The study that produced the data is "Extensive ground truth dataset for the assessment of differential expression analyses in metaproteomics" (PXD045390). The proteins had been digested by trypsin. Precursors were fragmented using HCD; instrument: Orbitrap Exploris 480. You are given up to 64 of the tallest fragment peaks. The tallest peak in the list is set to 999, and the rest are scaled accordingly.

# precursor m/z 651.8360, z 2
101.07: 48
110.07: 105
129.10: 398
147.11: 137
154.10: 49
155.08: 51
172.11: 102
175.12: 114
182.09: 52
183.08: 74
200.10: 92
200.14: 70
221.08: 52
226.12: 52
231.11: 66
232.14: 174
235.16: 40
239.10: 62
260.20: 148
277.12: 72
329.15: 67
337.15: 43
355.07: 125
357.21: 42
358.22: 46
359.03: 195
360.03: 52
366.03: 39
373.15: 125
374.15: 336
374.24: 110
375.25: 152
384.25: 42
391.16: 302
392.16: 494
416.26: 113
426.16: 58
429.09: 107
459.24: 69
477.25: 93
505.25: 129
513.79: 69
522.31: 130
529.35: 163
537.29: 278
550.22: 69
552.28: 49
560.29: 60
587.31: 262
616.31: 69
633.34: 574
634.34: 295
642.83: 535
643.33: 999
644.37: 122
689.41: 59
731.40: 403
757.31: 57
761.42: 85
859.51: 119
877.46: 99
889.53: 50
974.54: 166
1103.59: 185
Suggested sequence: QAEDKSDIAIGR
Confidence: 99%
Molecular formula: C53H91N17O21 | Theoretical neutral mass: 1301.6575 Da | Error: -0.1 ppm | Explained intensity: 38% | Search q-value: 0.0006 | Neutral mass: 1301.657 Da
What each peak is:
101.07: 48 [a1]
110.07: 105 [unassigned]
129.10: 398 [unassigned]
147.11: 137 [unassigned]
154.10: 49 [unassigned]
155.08: 51 [unassigned]
172.11: 102 [a2]
175.12: 114 [y1]
182.09: 52 [b2-18]
183.08: 74 [b2-17]
200.10: 92 [b2]
200.14: 70 [unassigned]
221.08: 52 [unassigned]
226.12: 52 [unassigned]
231.11: 66 [unassigned]
232.14: 174 [y2]
235.16: 40 [unassigned]
239.10: 62 [unassigned]
260.20: 148 [unassigned]
277.12: 72 [unassigned]
329.15: 67 [b3]
337.15: 43 [unassigned]
355.07: 125 [unassigned]
357.21: 42 [unassigned]
358.22: 46 [unassigned]
359.03: 195 [unassigned]
360.03: 52 [unassigned]
366.03: 39 [unassigned]
373.15: 125 [unassigned]
374.15: 336 [unassigned]
374.24: 110 [unassigned]
375.25: 152 [unassigned]
384.25: 42 [unassigned]
391.16: 302 [unassigned]
392.16: 494 [unassigned]
416.26: 113 [y4]
426.16: 58 [b4-18]
429.09: 107 [unassigned]
459.24: 69 [unassigned]
477.25: 93 [unassigned]
505.25: 129 [unassigned]
513.79: 69 [unassigned]
522.31: 130 [unassigned]
529.35: 163 [y5]
537.29: 278 [unassigned]
550.22: 69 [unassigned]
552.28: 49 [y10^2]
560.29: 60 [unassigned]
587.31: 262 [unassigned]
616.31: 69 [unassigned]
633.34: 574 [unassigned]
634.34: 295 [unassigned]
642.83: 535 [precursor-18^2]
643.33: 999 [precursor-17^2]
644.37: 122 [y6]
689.41: 59 [unassigned]
731.40: 403 [y7]
757.31: 57 [b7-17]
761.42: 85 [unassigned]
859.51: 119 [y8]
877.46: 99 [unassigned]
889.53: 50 [unassigned]
974.54: 166 [y9]
1103.59: 185 [y10]